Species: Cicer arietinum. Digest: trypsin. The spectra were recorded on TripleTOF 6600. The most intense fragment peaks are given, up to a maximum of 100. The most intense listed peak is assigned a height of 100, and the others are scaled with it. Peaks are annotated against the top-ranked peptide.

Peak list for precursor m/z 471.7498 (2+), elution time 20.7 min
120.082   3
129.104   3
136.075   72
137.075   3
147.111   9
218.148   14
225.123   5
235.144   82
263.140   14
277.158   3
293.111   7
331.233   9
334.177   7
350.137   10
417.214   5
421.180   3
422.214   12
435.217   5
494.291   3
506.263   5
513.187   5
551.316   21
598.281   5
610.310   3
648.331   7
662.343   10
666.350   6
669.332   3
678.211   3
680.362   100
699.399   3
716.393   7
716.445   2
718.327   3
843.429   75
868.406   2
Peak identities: y6 (680.362) | a2 (235.144) | y7 (843.429) | immonium Y (136.075) | y5 (551.316) | y2 (218.148) | b2 (263.140) | y7(2+) (422.214) | y6-18 (662.343) | y1 (147.111) | y3 (331.233) | internal YE (293.111) | internal GYI (334.177) | y4 (494.291)
Likeliest peptide: VYEGYIAK
Confidence: 99%
PTMs: none | Intensity explained: 81% | Organism: Cicer arietinum